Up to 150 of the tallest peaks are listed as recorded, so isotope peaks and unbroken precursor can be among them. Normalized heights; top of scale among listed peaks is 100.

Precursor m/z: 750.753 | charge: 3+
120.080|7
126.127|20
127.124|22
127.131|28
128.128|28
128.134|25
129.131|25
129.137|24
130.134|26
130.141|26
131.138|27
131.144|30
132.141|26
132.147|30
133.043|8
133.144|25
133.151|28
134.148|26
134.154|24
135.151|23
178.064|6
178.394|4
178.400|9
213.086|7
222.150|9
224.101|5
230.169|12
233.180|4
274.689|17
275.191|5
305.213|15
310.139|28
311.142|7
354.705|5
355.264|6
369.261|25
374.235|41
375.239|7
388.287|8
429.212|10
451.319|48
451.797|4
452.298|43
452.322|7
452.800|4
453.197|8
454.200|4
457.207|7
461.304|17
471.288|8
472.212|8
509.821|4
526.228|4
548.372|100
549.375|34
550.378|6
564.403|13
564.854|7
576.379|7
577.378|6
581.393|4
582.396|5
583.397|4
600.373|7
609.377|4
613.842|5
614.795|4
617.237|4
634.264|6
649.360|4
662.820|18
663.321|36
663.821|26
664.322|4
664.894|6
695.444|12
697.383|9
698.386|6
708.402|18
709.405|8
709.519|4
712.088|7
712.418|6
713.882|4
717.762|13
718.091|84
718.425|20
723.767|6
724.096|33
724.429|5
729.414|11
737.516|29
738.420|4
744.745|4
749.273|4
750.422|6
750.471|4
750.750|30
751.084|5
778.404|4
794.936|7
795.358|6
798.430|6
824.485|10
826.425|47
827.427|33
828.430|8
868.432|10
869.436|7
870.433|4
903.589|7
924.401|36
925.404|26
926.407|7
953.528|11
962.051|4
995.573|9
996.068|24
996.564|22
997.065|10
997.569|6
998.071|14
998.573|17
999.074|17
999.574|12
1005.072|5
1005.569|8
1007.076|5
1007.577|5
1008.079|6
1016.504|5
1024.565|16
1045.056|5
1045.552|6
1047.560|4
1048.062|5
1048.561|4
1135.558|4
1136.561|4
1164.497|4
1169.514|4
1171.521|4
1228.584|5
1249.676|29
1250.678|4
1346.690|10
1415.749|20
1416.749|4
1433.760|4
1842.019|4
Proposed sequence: [TMTpro]-K[TMTpro]PS[Phospho]PQAEEMLK[TMTpro]
Confidence in the match: 0.99
PTMs: a TMTpro tag on the N-terminus, a TMTpro tag on K1, phosphorylation on S3 and a TMTpro tag on K11
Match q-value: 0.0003
Source protein: MAD2L1-binding protein (MAD2L1BP, Q15013)
Species: Homo sapiens
Observed mass: 2249.237 Da
Residues the ladder does not order: P2-S3, P4-Q5
Fragment assignments: 126.13 [tag reporter], 127.12 [tag reporter], 127.13 [tag reporter], 128.13 [tag reporter], 128.13 [tag reporter], 129.13 [tag reporter], 129.14 [tag reporter], 130.13 [tag reporter], 130.14 [tag reporter], 131.14 [tag reporter], 131.14 [tag reporter], 132.14 [tag reporter], 132.15 [tag reporter], 133.14 [tag reporter], 133.15 [tag reporter], 134.15 [tag reporter], 134.15 [tag reporter], 135.15 [tag reporter], 305.21 [whole tag], 369.26 [b1^2+], 451.32 [y1], 452.30 [b3-H3PO4^2+], 452.32 [y1 isotope], 452.80 [b3-H3PO4^2+ isotope], 564.40 [y2], 564.85 [b5-H3PO4^2+], 600.37 [b6-H3PO4^2+], 613.84 [b5^2+], 649.36 [b6^2+], 664.89 [b7-H3PO4^2+], 695.44 [y3], 709.52 [a1], 713.88 [b7^2+], 718.09 [precursor-H3PO4^3+], 718.43 [precursor-H3PO4^3+ isotope], 729.41 [b8-H3PO4^2+], 737.52 [b1], 744.75 [precursor-H2O^3+], 750.75 [precursor^3+], 751.08 [precursor^3+ isotope], 778.40 [b8^2+], 794.94 [b9-H3PO4^2+], 824.49 [y4], 903.59 [b3-H3PO4], 953.53 [y5], 1024.57 [y6], 1249.68 [y8], 1250.68 [y8 isotope], 1415.75 [y10-H3PO4], 1416.75 [y10-H3PO4 isotope]

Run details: Species of origin: Homo sapiens. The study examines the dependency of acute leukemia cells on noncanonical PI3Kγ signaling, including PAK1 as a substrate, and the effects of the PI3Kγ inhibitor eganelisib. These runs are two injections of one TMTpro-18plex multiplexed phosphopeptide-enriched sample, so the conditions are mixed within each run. Conditions of this sample: extract: phosphopeptide enrichment (Fe-NTA). Cleaved with trypsin. Data were collected with HCD fragmentation on Orbitrap Fusion Lumos.